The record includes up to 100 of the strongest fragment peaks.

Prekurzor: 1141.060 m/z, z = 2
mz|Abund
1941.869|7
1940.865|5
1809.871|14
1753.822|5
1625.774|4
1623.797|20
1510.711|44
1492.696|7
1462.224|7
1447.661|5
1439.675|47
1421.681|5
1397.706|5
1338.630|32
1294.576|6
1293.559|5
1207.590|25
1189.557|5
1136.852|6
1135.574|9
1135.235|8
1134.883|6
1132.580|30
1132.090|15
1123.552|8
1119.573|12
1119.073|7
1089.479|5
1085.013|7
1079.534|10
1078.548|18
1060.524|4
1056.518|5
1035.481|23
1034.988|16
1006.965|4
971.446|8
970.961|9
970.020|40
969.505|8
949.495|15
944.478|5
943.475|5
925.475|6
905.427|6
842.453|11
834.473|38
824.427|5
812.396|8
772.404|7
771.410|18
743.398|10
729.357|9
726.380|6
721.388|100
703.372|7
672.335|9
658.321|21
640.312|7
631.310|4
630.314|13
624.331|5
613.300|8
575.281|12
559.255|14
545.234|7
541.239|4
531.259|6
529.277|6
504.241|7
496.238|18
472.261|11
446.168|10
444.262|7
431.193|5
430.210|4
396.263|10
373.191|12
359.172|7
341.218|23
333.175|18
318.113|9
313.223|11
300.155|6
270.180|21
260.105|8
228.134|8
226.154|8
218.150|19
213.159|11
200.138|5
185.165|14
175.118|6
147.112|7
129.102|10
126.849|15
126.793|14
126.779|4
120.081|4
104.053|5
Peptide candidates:
* LVGAMGELATMEEDLPKYDAK | secure
PTMs: none; Theoretical neutral mass: 2280.1018 Da; Share of listed intensity explained: 67%; Backbone bonds with an ion: 19 of 20; Protein match: Corrinoid adenosyltransferase (Amuc_0913, B2UQL0)
Ions assigned: 721.388 [y(6)+] | 1439.675 [y(12)+] | 1510.711 [y(13)+] | 834.473 [y(7)+] | 1338.630 [y(11)+] | 1207.590 [y(10)+] | 1035.481 [y(19)++ isotope] | 341.218 [b(4)+] | 658.321 [b(7)+] | 270.180 [b(3)+] | 1623.797 [y(14)+] | 218.150 [y(2)+] | 496.238 [y(4)+] | 333.175 [y(3)+] | 1078.548 [y(9)+] | 771.410 [b(8)+] | 1034.988 [y(19)++] | 949.495 [y(8)+] | 185.165 [a(2)+] | 1809.871 [y(16)+] | 575.281 [internal-PKYDA] | 313.223 [a(4)+] | 213.159 [b(2)+] | 472.261 [b(5)+] | 842.453 [b(9)+] | 129.102 [y(1)-H2O+] | 970.961 [y(17)++] | 318.113 [internal-MGE] | 260.105 [internal-GAM] | 228.134 [internal-VGA] | 812.396 [y(14)++] | 226.154 [internal-PK] | 1492.696 [y(13)-H2O+] | 444.262 [a(5)+] | 703.372 [y(6)-H2O+] | 640.312 [b(7)-H2O+] | 147.112 [y(1)+] | 359.172 [internal-VGAM] | 1941.869 [y(17)+ isotope] | 905.427 [y(16)++] | 925.475 [b(10)-H2O+] | 529.277 [b(6)+] | 300.155 [internal-GEL] | 104.053 [immonium M] | 824.427 [b(9)-H2O+] | 1056.518 [b(11)-H2O+] | 944.478 [b(10)+ isotope] | 1189.557 [y(10)-H2O+] | 431.193 [internal-MGEL] | 624.331 [y(5)+] | 1421.681 [y(12)-H2O+] | 1447.661 [b(14)+] | 1940.865 [y(17)+] | 200.138 [y(2)-H2O+] | 943.475 [b(10)+] | 1060.524 [y(9)-H2O+]

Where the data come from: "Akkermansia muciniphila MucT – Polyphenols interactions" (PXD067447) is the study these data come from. Species of origin: Akkermansia muciniphila ATCC BAA-835. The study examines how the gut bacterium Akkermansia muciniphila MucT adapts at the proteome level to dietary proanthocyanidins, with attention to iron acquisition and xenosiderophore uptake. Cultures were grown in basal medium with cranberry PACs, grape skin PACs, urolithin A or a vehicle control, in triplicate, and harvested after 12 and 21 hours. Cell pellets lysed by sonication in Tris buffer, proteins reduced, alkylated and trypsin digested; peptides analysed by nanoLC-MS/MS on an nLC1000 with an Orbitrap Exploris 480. Sample details: strain: MucT (ATCC BAA-835); material: cells; medium: basal medium; treatment: vehicle control; time: 12 h. Proteolytic enzyme: trypsin. Measured on Orbitrap Exploris 480 (HCD).